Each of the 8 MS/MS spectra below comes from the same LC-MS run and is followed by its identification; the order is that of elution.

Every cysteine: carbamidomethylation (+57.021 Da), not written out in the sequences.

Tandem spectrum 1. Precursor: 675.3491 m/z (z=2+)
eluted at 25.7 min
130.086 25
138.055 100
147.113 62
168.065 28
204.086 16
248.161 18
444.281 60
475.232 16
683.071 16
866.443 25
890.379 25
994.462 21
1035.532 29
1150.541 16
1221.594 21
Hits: {"KADTDNSGTLTVK": "90%"}
Chemical formula: C55H96N16O23
Error: +0.2 ppm
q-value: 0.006
Residues the ladder does not order: T4-T9, L10-V12
Peak annotations:
130.086 25 "y1-NH3"
138.055 100 "unassigned"
147.113 62 "y1"
168.065 28 "unassigned"
204.086 16 "unassigned"
248.161 18 "unassigned"
444.281 60 "unassigned"
475.232 16 "unassigned"
683.071 16 "unassigned"
866.443 25 "unassigned"
890.379 25 "b9"
994.462 21 "unassigned"
1035.532 29 "y10"
1150.541 16 "y11"
1221.594 21 "y12"

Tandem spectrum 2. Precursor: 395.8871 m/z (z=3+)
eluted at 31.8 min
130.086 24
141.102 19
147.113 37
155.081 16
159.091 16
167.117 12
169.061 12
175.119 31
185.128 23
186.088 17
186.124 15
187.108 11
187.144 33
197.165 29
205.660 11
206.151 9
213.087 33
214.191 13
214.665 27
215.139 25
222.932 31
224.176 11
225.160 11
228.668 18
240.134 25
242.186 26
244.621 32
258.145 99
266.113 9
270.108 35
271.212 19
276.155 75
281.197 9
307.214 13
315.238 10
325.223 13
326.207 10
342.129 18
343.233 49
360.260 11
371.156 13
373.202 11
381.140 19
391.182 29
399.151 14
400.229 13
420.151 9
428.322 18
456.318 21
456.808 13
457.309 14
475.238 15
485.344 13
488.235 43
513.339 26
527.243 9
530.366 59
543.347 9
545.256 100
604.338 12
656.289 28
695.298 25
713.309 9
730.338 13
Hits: {"KITIGQGPDEK": "99%"}
Chemical formula: C51H88N14O18
Error: -0.5 ppm
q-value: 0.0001
Protein match: formate--tetrahydrofolate ligase (KK1_031311, A0A151RWZ9)
Protein positions: 221-231
Taxon: Cajanus cajan
Residues the ladder does not order: K1-I2
Peak annotations:
130.086 24 "y1-NH3"
141.102 19 "unassigned"
147.113 37 "y1"
155.081 16 "int GP"
159.091 16 "unassigned"
167.117 12 "unassigned"
169.061 12 "unassigned"
175.119 31 "unassigned"
185.128 23 "unassigned"
186.088 17 "int GQ"
186.124 15 "unassigned"
187.108 11 "unassigned"
187.144 33 "int IT-CO"
197.165 29 "unassigned"
205.660 11 "unassigned"
206.151 9 "unassigned"
213.087 33 "int PD"
214.191 13 "a2"
214.665 27 "unassigned"
215.139 25 "int IT"
222.932 31 "unassigned"
224.176 11 "b2-H2O"
225.160 11 "b2-NH3"
228.668 18 "unassigned"
240.134 25 "unassigned"
242.186 26 "b2"
244.621 32 "y4 2+"
258.145 99 "y2-H2O"
266.113 9 "unassigned"
270.108 35 "int GPD"
271.212 19 "unassigned"
276.155 75 "y2"
281.197 9 "unassigned"
307.214 13 "unassigned"
315.238 10 "a3"
325.223 13 "b3-H2O"
326.207 10 "b3-NH3"
342.129 18 "int PDE"
343.233 49 "b3"
360.260 11 "unassigned"
371.156 13 "unassigned"
373.202 11 "unassigned"
381.140 19 "unassigned"
391.182 29 "y3"
399.151 14 "int GPDE"
400.229 13 "unassigned"
420.151 9 "unassigned"
428.322 18 "a4"
456.318 21 "b4"
456.808 13 "unassigned"
457.309 14 "unassigned"
475.238 15 "unassigned"
485.344 13 "a5"
488.235 43 "y4"
513.339 26 "b5"
527.243 9 "y5-H2O"
530.366 59 "unassigned"
543.347 9 "unassigned"
545.256 100 "y5"
604.338 12 "unassigned"
656.289 28 "y6-NH3"
695.298 25 "unassigned"
713.309 9 "y7-NH3"
730.338 13 "y7"

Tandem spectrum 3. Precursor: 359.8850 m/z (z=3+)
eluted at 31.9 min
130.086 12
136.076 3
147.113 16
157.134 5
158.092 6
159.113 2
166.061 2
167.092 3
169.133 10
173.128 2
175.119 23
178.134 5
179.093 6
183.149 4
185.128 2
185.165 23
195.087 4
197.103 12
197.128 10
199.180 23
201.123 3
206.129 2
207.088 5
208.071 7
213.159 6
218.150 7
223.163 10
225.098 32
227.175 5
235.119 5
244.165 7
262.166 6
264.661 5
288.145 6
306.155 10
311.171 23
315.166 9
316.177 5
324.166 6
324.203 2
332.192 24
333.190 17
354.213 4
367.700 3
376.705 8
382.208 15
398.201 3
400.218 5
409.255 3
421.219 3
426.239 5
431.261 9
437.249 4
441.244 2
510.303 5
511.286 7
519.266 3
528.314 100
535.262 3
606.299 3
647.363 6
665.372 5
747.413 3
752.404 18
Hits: {"ILVSHPVNAK": "99%"}
Chemical formula: C49H84N14O13
Error: -1.0 ppm
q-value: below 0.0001
Protein match: 2,3-bisphosphoglycerate-independent phosphoglycerate mutase 1 (KK1_020741, A0A151UAZ4)
Protein positions: 213-222
Taxon: Cajanus cajan
Residues the ladder does not order: none
Peak annotations:
130.086 12 "y1-NH3"
136.076 3 "unassigned"
147.113 16 "y1"
157.134 5 "unassigned"
158.092 6 "unassigned"
159.113 2 "unassigned"
166.061 2 "unassigned"
167.092 3 "unassigned"
169.133 10 "int PV-CO"
173.128 2 "unassigned"
175.119 23 "unassigned"
178.134 5 "unassigned"
179.093 6 "unassigned"
183.149 4 "unassigned"
185.128 2 "unassigned"
185.165 23 "int LV-CO"
195.087 4 "unassigned"
197.103 12 "int SH-CO"
197.128 10 "int PV"
199.180 23 "a2"
201.123 3 "y2-NH3"
206.129 2 "unassigned"
207.088 5 "int SH-H2O"
208.071 7 "unassigned"
213.159 6 "int LV"
218.150 7 "y2"
223.163 10 "unassigned"
225.098 32 "int SH"
227.175 5 "b2"
235.119 5 "int HP"
244.165 7 "unassigned"
262.166 6 "unassigned"
264.661 5 "y5 2+"
288.145 6 "unassigned"
306.155 10 "int VSH-H2O"
311.171 23 "int PVN"
315.166 9 "y3-NH3"
316.177 5 "unassigned"
324.166 6 "int VSH"
324.203 2 "unassigned"
332.192 24 "y3"
333.190 17 "y6 2+"
354.213 4 "precursor-NH3 3+"
367.700 3 "y7-H2O 2+"
376.705 8 "y7 2+"
382.208 15 "int PVNA"
398.201 3 "unassigned"
400.218 5 "unassigned"
409.255 3 "unassigned"
421.219 3 "int VSHP"
426.239 5 "y8 2+"
431.261 9 "y4"
437.249 4 "int LVSH"
441.244 2 "unassigned"
510.303 5 "unassigned"
511.286 7 "y5-NH3"
519.266 3 "unassigned"
528.314 100 "y5"
535.262 3 "unassigned"
606.299 3 "unassigned"
647.363 6 "unassigned"
665.372 5 "y6"
747.413 3 "unassigned"
752.404 18 "y7"

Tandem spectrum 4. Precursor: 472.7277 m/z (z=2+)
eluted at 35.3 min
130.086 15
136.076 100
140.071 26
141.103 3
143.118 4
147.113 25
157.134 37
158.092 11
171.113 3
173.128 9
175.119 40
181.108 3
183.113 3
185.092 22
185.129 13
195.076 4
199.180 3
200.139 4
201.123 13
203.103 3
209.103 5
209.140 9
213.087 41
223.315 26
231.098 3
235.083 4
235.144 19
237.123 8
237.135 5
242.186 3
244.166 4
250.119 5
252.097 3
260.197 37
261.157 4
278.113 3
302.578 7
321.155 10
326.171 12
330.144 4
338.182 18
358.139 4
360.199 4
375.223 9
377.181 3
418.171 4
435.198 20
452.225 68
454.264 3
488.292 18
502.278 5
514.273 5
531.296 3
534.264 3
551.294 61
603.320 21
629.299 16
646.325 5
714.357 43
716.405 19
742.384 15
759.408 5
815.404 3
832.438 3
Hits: {"ETYVNYR": "99%"}
Chemical formula: C42H61N11O14
Error: +1.0 ppm
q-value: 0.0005
Protein match: Reticuline oxidase-like protein (KK1_028587, A0A151S4D7)
Protein positions: 469-475
Taxon: Cajanus cajan
Residues the ladder does not order: none
Peak annotations:
130.086 15 "unassigned"
136.076 100 "Y immonium"
140.071 26 "unassigned"
141.103 3 "unassigned"
143.118 4 "unassigned"
147.113 25 "unassigned"
157.134 37 "unassigned"
158.092 11 "y1-NH3"
171.113 3 "unassigned"
173.128 9 "unassigned"
175.119 40 "y1"
181.108 3 "unassigned"
183.113 3 "unassigned"
185.092 22 "unassigned"
185.129 13 "unassigned"
195.076 4 "unassigned"
199.180 3 "unassigned"
200.139 4 "unassigned"
201.123 13 "unassigned"
203.103 3 "a2"
209.103 5 "unassigned"
209.140 9 "unassigned"
213.087 41 "b2-H2O"
223.315 26 "unassigned"
231.098 3 "b2"
235.083 4 "unassigned"
235.144 19 "unassigned"
237.123 8 "unassigned"
237.135 5 "unassigned"
242.186 3 "unassigned"
244.166 4 "unassigned"
250.119 5 "int NY-CO"
252.097 3 "unassigned"
260.197 37 "unassigned"
261.157 4 "unassigned"
278.113 3 "int NY"
302.578 7 "unassigned"
321.155 10 "y2-NH3"
326.171 12 "unassigned"
330.144 4 "unassigned"
338.182 18 "y2"
358.139 4 "unassigned"
360.199 4 "unassigned"
375.223 9 "unassigned"
377.181 3 "int YVN"
418.171 4 "unassigned"
435.198 20 "y3-NH3"
452.225 68 "y3"
454.264 3 "unassigned"
488.292 18 "unassigned"
502.278 5 "unassigned"
514.273 5 "unassigned"
531.296 3 "unassigned"
534.264 3 "y4-NH3"
551.294 61 "y4"
603.320 21 "unassigned"
629.299 16 "unassigned"
646.325 5 "unassigned"
714.357 43 "y5"
716.405 19 "unassigned"
742.384 15 "unassigned"
759.408 5 "unassigned"
815.404 3 "y6"
832.438 3 "unassigned"

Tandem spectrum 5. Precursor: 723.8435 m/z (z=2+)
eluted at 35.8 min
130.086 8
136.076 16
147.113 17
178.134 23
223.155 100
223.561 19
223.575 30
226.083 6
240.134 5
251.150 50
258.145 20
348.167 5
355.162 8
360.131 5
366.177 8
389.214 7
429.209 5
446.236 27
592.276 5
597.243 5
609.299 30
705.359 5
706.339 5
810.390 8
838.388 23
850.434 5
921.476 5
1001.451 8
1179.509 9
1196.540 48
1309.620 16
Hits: {"HIDCAQLYGNQK": "99%"}
Chemical formula: C61H95N19O20S
Error: +0.2 ppm
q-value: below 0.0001
Protein match: Aldose reductase (KK1_012813, A0A151THI7)
Protein positions: 49-60
Taxon: Cajanus cajan
Residues the ladder does not order: Q6-L7, N10-Q11
Peak annotations:
130.086 8 "y1-NH3"
136.076 16 "Y immonium"
147.113 17 "y1"
178.134 23 "unassigned"
223.155 100 "a2"
223.561 19 "unassigned"
223.575 30 "unassigned"
226.083 6 "unassigned"
240.134 5 "unassigned"
251.150 50 "b2"
258.145 20 "y2-NH3"
348.167 5 "b3-H2O"
355.162 8 "unassigned"
360.131 5 "int CAQ"
366.177 8 "b3"
389.214 7 "y3"
429.209 5 "y4-NH3"
446.236 27 "y4"
592.276 5 "y5-NH3"
597.243 5 "b5"
609.299 30 "y5"
705.359 5 "y6-NH3"
706.339 5 "unassigned"
810.390 8 "a7"
838.388 23 "b7"
850.434 5 "y7"
921.476 5 "y8"
1001.451 8 "b8"
1179.509 9 "y10-NH3"
1196.540 48 "y10"
1309.620 16 "y11"

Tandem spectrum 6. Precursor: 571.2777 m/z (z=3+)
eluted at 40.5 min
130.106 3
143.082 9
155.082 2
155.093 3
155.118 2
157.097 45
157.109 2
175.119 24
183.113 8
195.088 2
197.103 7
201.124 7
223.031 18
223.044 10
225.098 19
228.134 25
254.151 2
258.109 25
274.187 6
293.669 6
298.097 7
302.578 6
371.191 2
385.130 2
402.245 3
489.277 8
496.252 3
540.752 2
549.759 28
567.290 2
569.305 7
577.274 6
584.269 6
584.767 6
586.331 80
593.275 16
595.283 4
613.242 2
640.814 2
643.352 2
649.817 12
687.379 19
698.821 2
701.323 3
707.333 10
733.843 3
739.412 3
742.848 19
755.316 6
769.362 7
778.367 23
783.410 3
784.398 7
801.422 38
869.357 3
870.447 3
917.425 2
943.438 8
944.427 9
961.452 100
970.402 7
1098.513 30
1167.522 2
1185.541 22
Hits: {"GVAADLSHCNTPSQVR": "99%"}
Chemical formula: C69H114N24O25S
Error: +0.3 ppm
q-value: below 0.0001
Protein match: malate dehydrogenase (KK1_001756, A0A151SL18)
Protein positions: 132-147
Taxon: Cajanus cajan
Residues the ladder does not order: G1-V2
Peak annotations:
130.106 3 "unassigned"
143.082 9 "int AA"
155.082 2 "unassigned"
155.093 3 "unassigned"
155.118 2 "unassigned"
157.097 45 "b2"
157.109 2 "y1-H2O"
175.119 24 "y1"
183.113 8 "int LS-H2O"
195.088 2 "unassigned"
197.103 7 "int SH-CO"
201.124 7 "int LS"
223.031 18 "unassigned"
223.044 10 "unassigned"
225.098 19 "int SH"
228.134 25 "b3"
254.151 2 "unassigned"
258.109 25 "int AAD"
274.187 6 "y2"
293.669 6 "y5 2+"
298.097 7 "int HC"
302.578 6 "unassigned"
371.191 2 "int AADL"
385.130 2 "int SHC"
402.245 3 "y3"
489.277 8 "y4"
496.252 3 "unassigned"
540.752 2 "y9-H2O 2+"
549.759 28 "y9 2+"
567.290 2 "unassigned"
569.305 7 "y5-NH3"
577.274 6 "unassigned"
584.269 6 "y10-H2O 2+"
584.767 6 "y10-NH3 2+"
586.331 80 "y5"
593.275 16 "y10 2+"
595.283 4 "unassigned"
613.242 2 "unassigned"
640.814 2 "y11-H2O 2+"
643.352 2 "unassigned"
649.817 12 "y11 2+"
687.379 19 "y6"
698.821 2 "y12-NH3 2+"
701.323 3 "unassigned"
707.333 10 "y12 2+"
733.843 3 "y13-H2O 2+"
739.412 3 "unassigned"
742.848 19 "y13 2+"
755.316 6 "unassigned"
769.362 7 "b15 2+"
778.367 23 "y14 2+"
783.410 3 "y7-H2O"
784.398 7 "y7-NH3"
801.422 38 "y7"
869.357 3 "unassigned"
870.447 3 "unassigned"
917.425 2 "unassigned"
943.438 8 "y8-H2O"
944.427 9 "y8-NH3"
961.452 100 "y8"
970.402 7 "unassigned"
1098.513 30 "y9"
1167.522 2 "y10-H2O"
1185.541 22 "y10"

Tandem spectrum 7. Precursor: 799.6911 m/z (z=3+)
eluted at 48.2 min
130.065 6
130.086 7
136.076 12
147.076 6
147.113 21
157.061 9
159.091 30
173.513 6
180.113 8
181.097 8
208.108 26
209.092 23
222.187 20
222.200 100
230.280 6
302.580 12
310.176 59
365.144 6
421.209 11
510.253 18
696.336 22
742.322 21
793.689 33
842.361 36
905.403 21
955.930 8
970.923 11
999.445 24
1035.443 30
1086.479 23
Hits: {"QPSSSTAVNRDENDAEWAEYK": "90%"}
Chemical formula: C100H149N29O40
Error: -0.1 ppm
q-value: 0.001
Protein match: Uncharacterized protein (KK1_022813, A0A151T092)
Protein positions: 113-133
Taxon: Cajanus cajan
Residues the ladder does not order: Q1-P2, A7-E16, A18-E19
Peak annotations:
130.065 6 "unassigned"
130.086 7 "y1-NH3"
136.076 12 "Y immonium"
147.076 6 "y2-NH3 2+"
147.113 21 "y1"
157.061 9 "unassigned"
159.091 30 "W immonium"
173.513 6 "unassigned"
180.113 8 "unassigned"
181.097 8 "unassigned"
208.108 26 "b2-H2O"
209.092 23 "b2-NH3"
222.187 20 "unassigned"
222.200 100 "unassigned"
230.280 6 "unassigned"
302.580 12 "unassigned"
310.176 59 "y2"
365.144 6 "unassigned"
421.209 11 "y3-H2O"
510.253 18 "y4"
696.336 22 "y5"
742.322 21 "b14-H2O 2+"
793.689 33 "precursor-H2O 3+"
842.361 36 "b16-H2O 2+"
905.403 21 "y15 2+"
955.930 8 "y16 2+"
970.923 11 "b18-H2O 2+"
999.445 24 "y17 2+"
1035.443 30 "b19-H2O 2+"
1086.479 23 "y19 2+"

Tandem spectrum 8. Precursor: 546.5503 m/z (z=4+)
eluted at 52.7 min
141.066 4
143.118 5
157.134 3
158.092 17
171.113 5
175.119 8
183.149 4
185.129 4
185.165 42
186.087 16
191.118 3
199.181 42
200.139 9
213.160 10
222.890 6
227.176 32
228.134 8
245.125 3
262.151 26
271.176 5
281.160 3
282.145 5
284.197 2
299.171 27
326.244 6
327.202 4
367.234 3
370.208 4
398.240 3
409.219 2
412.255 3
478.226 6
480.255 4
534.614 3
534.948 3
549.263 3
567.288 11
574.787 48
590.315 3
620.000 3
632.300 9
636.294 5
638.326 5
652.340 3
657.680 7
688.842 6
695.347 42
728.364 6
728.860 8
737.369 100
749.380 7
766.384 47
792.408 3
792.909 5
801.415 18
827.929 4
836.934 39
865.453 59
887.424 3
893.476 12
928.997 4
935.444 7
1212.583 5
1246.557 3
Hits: {"VINALAKPIDGRGEISASESR": "99%"}
Chemical formula: C92H159N29O32
Error: +0.7 ppm
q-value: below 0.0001
Residues the ladder does not order: V1-I2, G11-R12, G13-E14, S18-E19
Peak annotations:
141.066 4 "unassigned"
143.118 5 "unassigned"
157.134 3 "int AL-CO"
158.092 17 "y1-NH3"
171.113 5 "unassigned"
175.119 8 "y1"
183.149 4 "unassigned"
185.129 4 "int AL"
185.165 42 "a2"
186.087 16 "int NA"
191.118 3 "unassigned"
199.181 42 "unassigned"
200.139 9 "int AK"
213.160 10 "b2"
222.890 6 "unassigned"
227.176 32 "unassigned"
228.134 8 "int IN"
245.125 3 "y2-NH3"
262.151 26 "y2"
271.176 5 "unassigned"
281.160 3 "unassigned"
282.145 5 "unassigned"
284.197 2 "unassigned"
299.171 27 "int INA"
326.244 6 "unassigned"
327.202 4 "b3"
367.234 3 "unassigned"
370.208 4 "int NALA"
398.240 3 "b4"
409.219 2 "unassigned"
412.255 3 "int INAL"
478.226 6 "y4"
480.255 4 "unassigned"
534.614 3 "y15 3+"
534.948 3 "y15 3+ M+1"
549.263 3 "y5"
567.288 11 "unassigned"
574.787 48 "y11 2+"
590.315 3 "unassigned"
620.000 3 "unassigned"
632.300 9 "y12 2+"
636.294 5 "y6"
638.326 5 "unassigned"
652.340 3 "unassigned"
657.680 7 "y19 3+"
688.842 6 "y13 2+"
695.347 42 "unassigned"
728.364 6 "y14-H2O 2+"
728.860 8 "y14-NH3 2+"
737.369 100 "y14 2+"
749.380 7 "y7"
766.384 47 "unassigned"
792.408 3 "y15-H2O 2+"
792.909 5 "y15-NH3 2+"
801.415 18 "y15 2+"
827.929 4 "y16-H2O 2+"
836.934 39 "y16 2+"
865.453 59 "unassigned"
887.424 3 "unassigned"
893.476 12 "y17 2+"
928.997 4 "y18 2+"
935.444 7 "y9"
1212.583 5 "unassigned"
1246.557 3 "y12-NH3"
Another precursor seems to contribute: LIVAGASAYAR (2+), giving b2 227.18, b3 326.24, y3 409.22, y4 480.26, y5 567.29, y6 638.33, y7 695.35, y8 766.38, y9 865.45

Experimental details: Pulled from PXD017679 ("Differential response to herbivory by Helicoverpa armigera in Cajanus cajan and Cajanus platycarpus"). The sample was obtained from Cajanus cajan. Digestion enzyme: trypsin. Spectrometer: Q Exactive HF.